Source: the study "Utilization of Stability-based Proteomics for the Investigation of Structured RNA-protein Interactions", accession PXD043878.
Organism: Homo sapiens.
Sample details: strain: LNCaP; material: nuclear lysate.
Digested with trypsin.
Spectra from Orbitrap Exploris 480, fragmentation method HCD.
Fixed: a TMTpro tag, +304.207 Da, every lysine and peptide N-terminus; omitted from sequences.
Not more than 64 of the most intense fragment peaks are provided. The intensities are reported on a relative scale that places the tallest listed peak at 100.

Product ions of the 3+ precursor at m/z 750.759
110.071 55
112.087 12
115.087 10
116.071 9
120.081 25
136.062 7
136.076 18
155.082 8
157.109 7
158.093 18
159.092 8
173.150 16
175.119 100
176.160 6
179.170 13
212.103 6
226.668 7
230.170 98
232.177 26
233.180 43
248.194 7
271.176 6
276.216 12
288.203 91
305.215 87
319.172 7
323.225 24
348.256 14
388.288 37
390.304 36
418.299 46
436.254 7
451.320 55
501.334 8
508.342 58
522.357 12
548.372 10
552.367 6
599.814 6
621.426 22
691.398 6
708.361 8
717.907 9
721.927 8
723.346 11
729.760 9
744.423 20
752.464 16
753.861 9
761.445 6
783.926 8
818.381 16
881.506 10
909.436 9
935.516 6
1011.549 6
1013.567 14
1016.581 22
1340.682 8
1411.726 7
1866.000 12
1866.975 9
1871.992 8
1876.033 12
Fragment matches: y(1) = 451.320 | y(2) = 508.342 | y(3) = 621.426 | y(4) = 752.464 | y(5) = 881.506 | y(7)²⁺ = 721.927 | b(1) = 418.299 | b(2)-CH4SO = 501.334 | b(4)-CH4SO = 744.423 | a(1) = 390.304 | cleaved tag = 305.215
Likeliest peptide: LM(ox)QDKEEMIGK (99%)
Formula: C79[13C]21H171N17[15N]6O29S2 | Share of listed intensity explained: 28% | Bonds covered: 7 of 10 | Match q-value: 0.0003 | Protein: PRKC apoptosis WT1 regulator protein (PAWR, Q96IZ0) | Residues: 292-302 | Organism: Homo sapiens | Measured neutral mass: 2249.255 Da